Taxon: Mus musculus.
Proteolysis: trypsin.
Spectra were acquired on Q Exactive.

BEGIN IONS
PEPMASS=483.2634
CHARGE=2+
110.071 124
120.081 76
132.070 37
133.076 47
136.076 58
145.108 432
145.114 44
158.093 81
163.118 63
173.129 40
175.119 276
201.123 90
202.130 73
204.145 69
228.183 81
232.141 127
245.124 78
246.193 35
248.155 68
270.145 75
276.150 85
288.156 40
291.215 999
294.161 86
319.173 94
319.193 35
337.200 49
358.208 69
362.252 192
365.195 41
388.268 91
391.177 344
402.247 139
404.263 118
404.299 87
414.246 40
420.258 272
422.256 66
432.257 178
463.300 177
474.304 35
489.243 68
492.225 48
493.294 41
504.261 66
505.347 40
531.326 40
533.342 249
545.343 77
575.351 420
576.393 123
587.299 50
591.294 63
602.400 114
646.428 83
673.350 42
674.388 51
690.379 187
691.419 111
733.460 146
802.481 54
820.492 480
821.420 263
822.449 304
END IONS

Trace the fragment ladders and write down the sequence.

Precursor neutral mass is 964.512 Da (m/z 483.2634, charge state 2+).

The y-ion series, read from the C-terminus, with a start of 19.018 (water plus a proton):
y1 175.119: +156.101 = R
y ion 575.351: +400.232 = a gap of unknown composition
y ion 690.379: +115.028 = D
Remaining mass between the last y ion and MH+: 275.14 = M with the terminal +144.10

b series, N-terminal end first, starting from the mass of a proton (1.007):
b1 276.150: +275.143 = M with the terminal +144.10
b2 391.177: +115.027 = D
b3 504.261: +113.084 = L/I
b4 591.294: +87.033 = S
From the end of the b ladder to the whole peptide (MH+, less water): 356.21 = a gap of unknown composition

Between the cleavages of b 591.294 and y 175.119, by the precursor mass: 200.11 = a gap (could be L/I + S, or T + V, in either order)

Putting the steps together: [+144.1021]-MDLS{200.11}R. This is not a full sequence. Each L may be isoleucine.

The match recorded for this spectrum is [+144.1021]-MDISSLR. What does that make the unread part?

- SL: calculated 200.116, observed 200.11
The whole peptide comes to 964.513 Da, against 964.512 measured.

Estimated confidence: highly likely, 90%
What each peak is: 145.108 is tag ion | 158.093 is y1-NH3+ | 175.119 is y1+ | 248.155 is a1+ | 270.145 is ISS-H2O internal | 276.150 is b1+ | 288.156 is ISS internal | 358.208 is y3-NH3+ | 391.177 is b2+ | 504.261 is b3+ | 575.351 is y5+ | 591.294 is b4+ | 673.350 is y6-NH3+ | 690.379 is y6+